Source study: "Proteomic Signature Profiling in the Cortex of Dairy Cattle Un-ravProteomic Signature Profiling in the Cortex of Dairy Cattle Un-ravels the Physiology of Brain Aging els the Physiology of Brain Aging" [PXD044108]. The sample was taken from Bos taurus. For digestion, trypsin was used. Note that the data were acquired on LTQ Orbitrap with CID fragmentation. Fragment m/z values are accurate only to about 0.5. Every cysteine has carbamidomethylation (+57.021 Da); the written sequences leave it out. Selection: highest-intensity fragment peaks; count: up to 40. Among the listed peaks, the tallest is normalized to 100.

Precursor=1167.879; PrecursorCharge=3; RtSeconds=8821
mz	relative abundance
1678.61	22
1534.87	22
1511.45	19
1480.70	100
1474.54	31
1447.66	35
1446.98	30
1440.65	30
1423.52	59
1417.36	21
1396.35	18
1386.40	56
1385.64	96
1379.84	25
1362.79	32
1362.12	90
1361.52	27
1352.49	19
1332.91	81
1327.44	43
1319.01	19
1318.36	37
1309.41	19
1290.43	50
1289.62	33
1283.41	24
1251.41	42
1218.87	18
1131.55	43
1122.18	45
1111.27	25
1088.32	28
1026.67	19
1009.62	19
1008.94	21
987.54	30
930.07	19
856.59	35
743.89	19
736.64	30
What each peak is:
1009.62: y11
856.59: y18^2
930.07: y19^2 +F
987.54: y20^2 +D
1318.36: y27^2
1332.91: b26^2
1362.12: b27^2 +G
1678.61: b34^2
1396.35: b28-18^2
Putative peptide: LTYSSAMLSSAESSLDFSQSSSLLDGGSGPGGDYK, probability 0.60
Neutral mass: 3500.615 Da